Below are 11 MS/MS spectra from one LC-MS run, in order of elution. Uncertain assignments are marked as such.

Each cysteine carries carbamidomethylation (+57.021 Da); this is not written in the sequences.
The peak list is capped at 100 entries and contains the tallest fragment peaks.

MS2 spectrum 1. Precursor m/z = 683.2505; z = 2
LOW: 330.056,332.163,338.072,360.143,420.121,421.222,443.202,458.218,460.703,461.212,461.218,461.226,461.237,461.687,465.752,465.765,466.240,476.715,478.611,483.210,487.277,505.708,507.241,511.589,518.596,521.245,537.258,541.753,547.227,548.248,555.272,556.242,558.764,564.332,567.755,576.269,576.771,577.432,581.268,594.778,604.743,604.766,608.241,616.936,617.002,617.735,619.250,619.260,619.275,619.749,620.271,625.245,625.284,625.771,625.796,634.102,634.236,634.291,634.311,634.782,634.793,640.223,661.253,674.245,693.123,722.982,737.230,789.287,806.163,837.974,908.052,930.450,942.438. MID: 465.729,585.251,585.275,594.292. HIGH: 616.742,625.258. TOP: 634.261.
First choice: S(+79.97)ST(+79.97)PRESPCGK (0.60); else SS(+79.97)T(+79.97)PRESPCGK (0.20)
Localization is not certain.
Fragment assignments for the leading candidate:
y4	461.218
y5	548.248
y8	930.450
y8^2+	465.729
y9^2+	556.242
y9-98^2+	507.241
y9-18^2+	547.227
b3-98	338.072
p-98^2+	634.261
p-18^2+	674.245

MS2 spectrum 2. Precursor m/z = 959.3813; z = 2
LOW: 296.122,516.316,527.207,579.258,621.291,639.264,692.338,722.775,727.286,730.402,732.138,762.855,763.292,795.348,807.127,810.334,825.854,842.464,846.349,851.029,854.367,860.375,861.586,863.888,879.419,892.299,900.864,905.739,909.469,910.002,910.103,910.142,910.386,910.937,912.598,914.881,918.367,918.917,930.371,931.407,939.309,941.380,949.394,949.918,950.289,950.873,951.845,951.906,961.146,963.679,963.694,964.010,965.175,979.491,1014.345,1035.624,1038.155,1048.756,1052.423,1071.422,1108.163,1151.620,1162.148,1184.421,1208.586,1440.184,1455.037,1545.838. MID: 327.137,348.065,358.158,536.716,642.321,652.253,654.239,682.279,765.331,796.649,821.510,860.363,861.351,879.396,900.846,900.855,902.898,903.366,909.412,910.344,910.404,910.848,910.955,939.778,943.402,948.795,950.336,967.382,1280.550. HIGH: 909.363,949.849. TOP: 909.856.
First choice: YYSHVDY(+79.97)RDYDEGR (0.70); else YYS(+79.97)HVDYRDYDEGR (0.10); else YYSHVDYRDY(+79.97)DEGR (0.05)
Localization is not certain.
Fragment assignments for the leading candidate:
y5	639.264
y7	910.404
b2	327.137
b6	765.331
p-98^2+	910.386
p-17^2+	950.873

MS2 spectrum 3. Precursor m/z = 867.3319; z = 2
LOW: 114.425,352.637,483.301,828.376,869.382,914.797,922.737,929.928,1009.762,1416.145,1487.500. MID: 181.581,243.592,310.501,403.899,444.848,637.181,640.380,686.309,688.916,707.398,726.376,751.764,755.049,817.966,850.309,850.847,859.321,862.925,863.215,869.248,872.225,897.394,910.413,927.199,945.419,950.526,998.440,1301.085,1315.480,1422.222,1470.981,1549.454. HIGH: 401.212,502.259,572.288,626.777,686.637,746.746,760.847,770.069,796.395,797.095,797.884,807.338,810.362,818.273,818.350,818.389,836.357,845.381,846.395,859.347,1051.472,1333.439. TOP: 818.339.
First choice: HS(+79.97)NSSS(+79.97)GSLTNTPER (0.10); else HS(+79.97)NSS(+79.97)SGSLTNTPER (0.10); else HS(+79.97)NSSSGS(+79.97)LTNTPER (0.10); else HS(+79.97)NS(+79.97)SSGSLTNTPER (0.05)
Localization is not certain.
Fragment assignments for the leading candidate:
y3	401.212
y4	502.259
b12	1333.439
p-98^2+	818.339

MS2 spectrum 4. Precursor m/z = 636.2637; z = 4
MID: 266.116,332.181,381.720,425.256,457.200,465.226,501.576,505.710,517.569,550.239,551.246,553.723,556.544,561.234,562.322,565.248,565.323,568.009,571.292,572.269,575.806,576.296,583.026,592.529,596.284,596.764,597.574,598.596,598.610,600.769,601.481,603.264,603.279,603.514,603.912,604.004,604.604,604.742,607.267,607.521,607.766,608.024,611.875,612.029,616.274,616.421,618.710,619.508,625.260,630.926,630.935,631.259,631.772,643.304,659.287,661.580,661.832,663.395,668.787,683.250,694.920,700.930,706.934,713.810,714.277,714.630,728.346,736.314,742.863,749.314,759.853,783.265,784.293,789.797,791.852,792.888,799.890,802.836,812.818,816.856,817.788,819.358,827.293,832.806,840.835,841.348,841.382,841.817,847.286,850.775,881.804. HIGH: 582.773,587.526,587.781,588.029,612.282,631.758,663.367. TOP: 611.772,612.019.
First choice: ERREEQTDT(+79.97)S(+79.97)DGESVTHHIR (0.30); else ERREEQTDT(+79.97)SDGES(+79.97)VTHHIR (0.15); else ERREEQT(+79.97)DTSDGES(+79.97)VTHHIR (0.15); else ERREEQTDTS(+79.97)DGES(+79.97)VTHHIR (0.15)
Localization is not certain.
Fragment assignments for the leading candidate:
y3	425.256
y4	562.322
y5	663.367
y5^2+	332.181
y6^2+	381.720
y11^2+	659.287
y17^3+	700.930
y19^4+	604.004
b4	571.292
b7^2+	465.226
b13^2+	847.286
b9-17^2+	604.742
b14-98^2+	841.817
b14-18^2+	881.804
p-98^4+	611.772
p-18^4+	631.758
p-98^4+ iso1	612.019
p-98^4+ iso1	612.029

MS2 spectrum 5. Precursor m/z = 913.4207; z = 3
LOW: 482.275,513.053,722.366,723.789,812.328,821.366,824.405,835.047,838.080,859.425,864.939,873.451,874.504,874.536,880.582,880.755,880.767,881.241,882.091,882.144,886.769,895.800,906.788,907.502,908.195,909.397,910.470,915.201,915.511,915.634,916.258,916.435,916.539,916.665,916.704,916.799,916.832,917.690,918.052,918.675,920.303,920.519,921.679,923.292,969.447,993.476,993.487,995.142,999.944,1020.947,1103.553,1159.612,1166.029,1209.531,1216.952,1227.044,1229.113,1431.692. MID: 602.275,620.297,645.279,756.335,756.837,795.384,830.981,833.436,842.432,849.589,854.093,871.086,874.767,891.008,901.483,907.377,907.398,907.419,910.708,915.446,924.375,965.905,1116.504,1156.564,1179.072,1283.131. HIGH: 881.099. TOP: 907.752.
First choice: ERPVQS(+79.97)LKTSRDTS(+79.97)PSSGSAVSSSK (0.35); else ERPVQSLKTS(+79.97)RDTS(+79.97)PSSGSAVSSSK (0.15); else ERPVQSLKTSRDT(+79.97)S(+79.97)PSSGSAVSSSK (0.10); else ERPVQS(+79.97)LKTS(+79.97)RDTSPSSGSAVSSSK (0.10)
Localization is not certain.
Fragment assignments for the leading candidate:
y8	722.366
y11	993.487
y23^2+	1227.044
b4	482.275
b20^2+	1116.504
b21^2+	1166.029
b22^2+	1209.531
b8-98	920.519
b14-98^2+	824.405
b16-98^2+	916.435
b17-18^2+	999.944
p-98^3+	880.755
p-18^3+	907.419
p-17^3+	907.752

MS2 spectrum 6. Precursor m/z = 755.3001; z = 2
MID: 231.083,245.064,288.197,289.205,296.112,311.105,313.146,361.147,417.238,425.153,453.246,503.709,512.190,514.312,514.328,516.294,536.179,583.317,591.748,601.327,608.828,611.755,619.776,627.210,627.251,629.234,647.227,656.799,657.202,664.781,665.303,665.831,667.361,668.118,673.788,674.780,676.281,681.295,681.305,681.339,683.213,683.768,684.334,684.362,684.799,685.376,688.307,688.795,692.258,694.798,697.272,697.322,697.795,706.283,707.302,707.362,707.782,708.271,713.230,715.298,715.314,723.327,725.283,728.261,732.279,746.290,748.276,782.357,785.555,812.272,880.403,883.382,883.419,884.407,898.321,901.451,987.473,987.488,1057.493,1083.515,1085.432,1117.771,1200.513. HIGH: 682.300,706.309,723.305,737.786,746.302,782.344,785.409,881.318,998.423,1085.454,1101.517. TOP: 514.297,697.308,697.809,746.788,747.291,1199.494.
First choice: YM(+15.99)NSDTTS(+79.97)PELR (0.95)
Monoisotopic mass: 1508.5854 Da | Bond coverage: 8 of 11
Fragment assignments:
y3	417.238
y4	514.297
y5	681.295
y6	782.344
y7	883.382
y8	998.423
y9	1085.454
y10	1199.494
b2	311.105
b3	425.153
b4	512.190
b5	627.210
b6	728.261
y5-98	583.317
y6-98	684.362
y7-98	785.409
y9-98	987.473
y10-98	1101.517
y10-17^2+	591.748
b7-17	812.272
b8-98	898.321
p-98^2+	706.309
p-64^2+	723.305
p-18^2+	746.290
p-17^2+	746.788
p-17^2+ iso1	747.291

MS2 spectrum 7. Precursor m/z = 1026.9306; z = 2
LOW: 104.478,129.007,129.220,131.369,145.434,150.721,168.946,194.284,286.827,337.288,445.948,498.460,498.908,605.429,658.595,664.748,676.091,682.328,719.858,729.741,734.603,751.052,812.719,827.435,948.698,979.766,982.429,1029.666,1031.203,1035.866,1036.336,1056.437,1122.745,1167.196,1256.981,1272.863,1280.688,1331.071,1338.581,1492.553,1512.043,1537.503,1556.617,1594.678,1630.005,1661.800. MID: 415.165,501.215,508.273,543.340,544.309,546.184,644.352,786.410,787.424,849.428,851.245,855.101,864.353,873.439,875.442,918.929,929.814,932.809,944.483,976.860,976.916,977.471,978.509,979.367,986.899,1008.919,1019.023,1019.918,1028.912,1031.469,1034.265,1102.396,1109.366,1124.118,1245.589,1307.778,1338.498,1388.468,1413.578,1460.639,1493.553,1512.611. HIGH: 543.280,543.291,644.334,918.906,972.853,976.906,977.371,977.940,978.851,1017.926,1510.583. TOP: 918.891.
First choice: ESPGVGGGS(+79.97)GDEASAATPPSSR (0.85)
Monoisotopic mass: 2051.8433 Da | Bond coverage: 8 of 21
Fragment assignments:
y5	543.291
y6	644.334
y8	786.410
y9	873.439
y10	944.483
y13	1245.589
y20^2+	918.891
b12	1109.366
b15	1338.498
b17	1510.583
b17-18	1492.553
p-98^2+	977.940
p-18^2+	1017.926

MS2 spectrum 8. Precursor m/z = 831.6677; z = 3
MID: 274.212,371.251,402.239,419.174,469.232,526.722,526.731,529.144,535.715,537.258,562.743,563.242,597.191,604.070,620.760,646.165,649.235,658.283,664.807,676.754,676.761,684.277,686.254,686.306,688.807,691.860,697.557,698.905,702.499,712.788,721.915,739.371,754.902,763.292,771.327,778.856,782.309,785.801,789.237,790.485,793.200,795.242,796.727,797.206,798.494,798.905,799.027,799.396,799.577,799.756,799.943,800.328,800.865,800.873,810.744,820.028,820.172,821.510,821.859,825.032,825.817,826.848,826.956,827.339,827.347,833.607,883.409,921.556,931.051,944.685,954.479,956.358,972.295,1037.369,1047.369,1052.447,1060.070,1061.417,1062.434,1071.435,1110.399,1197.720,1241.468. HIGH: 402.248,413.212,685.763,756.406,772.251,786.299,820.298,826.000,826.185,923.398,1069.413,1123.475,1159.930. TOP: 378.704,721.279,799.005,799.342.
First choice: T(+79.97)LRESDSAEGDEAES(+79.97)PEQQVR (0.55); else TLRES(+79.97)DSAEGDEAES(+79.97)PEQQVR (0.35); else TLRESDS(+79.97)AEGDEAES(+79.97)PEQQVR (0.10)
Localization is not certain.
Fragment assignments for the leading candidate:
y3	402.248
y6	756.406
y6^2+	378.704
y7	923.398
y8	1052.447
y8^2+	526.722
y9	1123.475
y11^2+	684.277
y12^2+	712.788
y20^3+	771.327
b6	782.309
b9	1069.413
b11	1241.468
b12^2+	685.763
b13^2+	721.279
b14^2+	785.801
b19^2+	1110.399
b20^2+	1159.930
y6-17	739.371
y7-98^2+	413.212
y8-98	954.479
b12-18^2+	676.754
b15-98^2+	820.298
b18-18^2+	1037.369
b19-98^2+	1061.417
p-98^3+	799.005
p-17^3+	826.000
p-98^3+ iso1	799.342

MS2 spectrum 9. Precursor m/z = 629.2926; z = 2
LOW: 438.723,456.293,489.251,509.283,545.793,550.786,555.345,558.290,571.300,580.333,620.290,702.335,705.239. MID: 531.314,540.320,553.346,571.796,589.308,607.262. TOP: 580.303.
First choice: S(+79.97)LTRS(+79.97)PPAIR (0.95)
Monoisotopic mass: 1256.5680 Da | Bond coverage: 5 of 9
Fragment assignments:
y4	456.293
y5	553.346
y7^2+	438.723
y8^2+	489.251
y9^2+	545.793
b5	705.239
y6-18	702.335
b5-98	607.262
p-98^2+	580.303
p-18^2+	620.290

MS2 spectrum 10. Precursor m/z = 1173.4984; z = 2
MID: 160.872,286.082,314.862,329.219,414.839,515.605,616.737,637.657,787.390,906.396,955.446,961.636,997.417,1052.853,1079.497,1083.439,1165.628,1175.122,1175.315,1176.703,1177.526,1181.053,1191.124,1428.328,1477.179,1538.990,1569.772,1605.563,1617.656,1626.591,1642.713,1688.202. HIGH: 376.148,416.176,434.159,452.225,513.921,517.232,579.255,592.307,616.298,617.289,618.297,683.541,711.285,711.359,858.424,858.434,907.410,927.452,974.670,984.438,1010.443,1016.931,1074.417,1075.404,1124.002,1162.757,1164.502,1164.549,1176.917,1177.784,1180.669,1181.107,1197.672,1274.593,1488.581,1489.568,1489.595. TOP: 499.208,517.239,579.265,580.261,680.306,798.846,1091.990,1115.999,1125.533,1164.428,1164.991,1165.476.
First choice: AAGDTTVIENSDVS(+79.97)PETESSEK (0.85)
Monoisotopic mass: 2344.9795 Da | Bond coverage: 7 of 21
Fragment assignments:
y5	579.265
y6	680.306
y8	906.396
y13	1488.581
b5	416.176
b6	517.232
b7	616.298
b9	858.424
b6-18	499.208
b8-18	711.359
b10-17	955.446
p-18^2+	1164.502
p-17^2+	1164.991
y13 iso1	1489.595

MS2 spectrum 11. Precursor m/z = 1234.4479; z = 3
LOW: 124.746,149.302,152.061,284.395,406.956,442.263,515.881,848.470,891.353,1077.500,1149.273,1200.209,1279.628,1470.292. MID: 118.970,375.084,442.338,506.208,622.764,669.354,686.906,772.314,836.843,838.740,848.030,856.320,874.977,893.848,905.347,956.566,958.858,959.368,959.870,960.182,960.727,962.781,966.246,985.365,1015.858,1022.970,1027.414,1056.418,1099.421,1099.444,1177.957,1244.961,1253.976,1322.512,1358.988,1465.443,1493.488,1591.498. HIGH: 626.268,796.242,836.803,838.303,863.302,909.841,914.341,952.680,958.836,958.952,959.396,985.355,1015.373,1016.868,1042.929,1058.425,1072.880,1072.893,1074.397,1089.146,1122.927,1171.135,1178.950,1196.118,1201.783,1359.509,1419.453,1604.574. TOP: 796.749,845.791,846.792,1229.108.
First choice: FSEMMNNMGGDEDVDLPEVDGADDDSQDS(+79.97)DDEK (0.65); else FSEMMNNMGGDEDVDLPEVDGADDDS(+79.97)QDSDDEK (0.25)
Localization is not certain.
Fragment assignments for the leading candidate:
y4	506.208
y12	1419.453
y14	1591.498
y14^2+	796.242
y15^2+	845.791
y17^2+	958.836
y18^2+	1015.373
y19^2+	1072.893
y25^2+	1358.988
b8	985.355
b10	1099.421
y8-98	905.347
y14-98	1493.488
y17-98^2+	909.841
p-98^3+	1201.783

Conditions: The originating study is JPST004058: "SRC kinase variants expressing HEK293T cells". This one is from Homo sapiens. Experimental condition: strain: HEK293T; material: cell lysate; extract: TiO2 phosphopeptide enrichment. Proteolysis: trypsin.